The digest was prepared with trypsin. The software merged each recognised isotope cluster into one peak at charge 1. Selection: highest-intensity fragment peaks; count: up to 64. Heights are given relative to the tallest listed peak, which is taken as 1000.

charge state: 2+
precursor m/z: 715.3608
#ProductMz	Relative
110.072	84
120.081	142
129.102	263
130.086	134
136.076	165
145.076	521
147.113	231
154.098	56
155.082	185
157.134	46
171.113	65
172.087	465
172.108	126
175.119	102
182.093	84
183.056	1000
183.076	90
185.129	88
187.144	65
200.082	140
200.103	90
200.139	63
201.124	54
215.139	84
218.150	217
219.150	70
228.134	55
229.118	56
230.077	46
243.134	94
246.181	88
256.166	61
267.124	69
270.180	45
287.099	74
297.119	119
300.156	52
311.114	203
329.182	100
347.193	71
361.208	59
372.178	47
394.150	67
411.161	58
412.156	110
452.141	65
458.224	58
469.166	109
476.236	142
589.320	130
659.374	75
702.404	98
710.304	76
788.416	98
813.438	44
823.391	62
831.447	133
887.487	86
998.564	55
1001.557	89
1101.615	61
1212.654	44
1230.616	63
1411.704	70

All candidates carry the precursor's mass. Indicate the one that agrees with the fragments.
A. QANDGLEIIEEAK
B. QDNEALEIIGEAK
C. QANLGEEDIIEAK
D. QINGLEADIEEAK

QANDGLEIIEEAK (A). Totals of matched b and y ions: 10 for A, 3 for B, 5 for C and 5 for D.

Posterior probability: 99%
Assigned peaks: 129.10 (y(1)-H2O), 147.11 (y(1)), 218.15 (y(2)), 476.24 (y(4)), 130.09 (y(1)-NH3), 831.45 (y(7)), 589.32 (y(5)), 172.11 (a(2)), 297.12 (b(3)-NH3), 469.17 (b(5)-NH3), 329.18 (y(3)-H2O), 702.40 (y(6)), 183.08 (b(2)-NH3), 200.10 (b(2)), 1001.56 (y(9)), 182.09 (b(2)-H2O), 710.30 (b(7)-H2O), 287.10 (NDG internal), 347.19 (y(3)), 200.14 (y(2)-H2O), 1230.62 (y(11)), 823.39 (b(8)-H2O), 458.22 (y(4)-H2O), 411.16 (b(4)-H2O), 201.12 (y(2)-NH3), 300.16 (GLE internal), 372.18 (IEE internal), 813.44 (y(7)-H2O)